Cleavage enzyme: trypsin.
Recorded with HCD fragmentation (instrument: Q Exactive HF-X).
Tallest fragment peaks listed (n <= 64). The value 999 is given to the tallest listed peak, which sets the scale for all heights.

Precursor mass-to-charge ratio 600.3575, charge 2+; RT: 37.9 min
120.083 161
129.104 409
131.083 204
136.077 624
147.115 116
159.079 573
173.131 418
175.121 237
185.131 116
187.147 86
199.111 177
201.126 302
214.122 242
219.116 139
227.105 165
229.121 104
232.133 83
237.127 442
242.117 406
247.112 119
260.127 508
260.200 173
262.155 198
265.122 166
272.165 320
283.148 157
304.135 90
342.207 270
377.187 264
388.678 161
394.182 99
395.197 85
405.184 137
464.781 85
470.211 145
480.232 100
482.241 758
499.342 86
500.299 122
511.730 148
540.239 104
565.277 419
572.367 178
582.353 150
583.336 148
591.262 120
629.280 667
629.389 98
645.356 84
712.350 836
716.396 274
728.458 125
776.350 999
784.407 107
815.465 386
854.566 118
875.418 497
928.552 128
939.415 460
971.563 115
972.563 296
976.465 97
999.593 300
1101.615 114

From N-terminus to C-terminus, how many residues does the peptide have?
A total of 11 residues.

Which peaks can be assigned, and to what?
y(1) = 175.121; y(5) = 645.356; y(6) = 716.396; y(7) = 815.465; y(8) = 928.552; y(8)^2 = 464.781; y(9) = 999.593; y(9)^2 = 500.299; b(2) = 201.126; b(3) = 272.165; a(2) = 173.131

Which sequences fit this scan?
TVAIVANMKPR (prob. 0.99)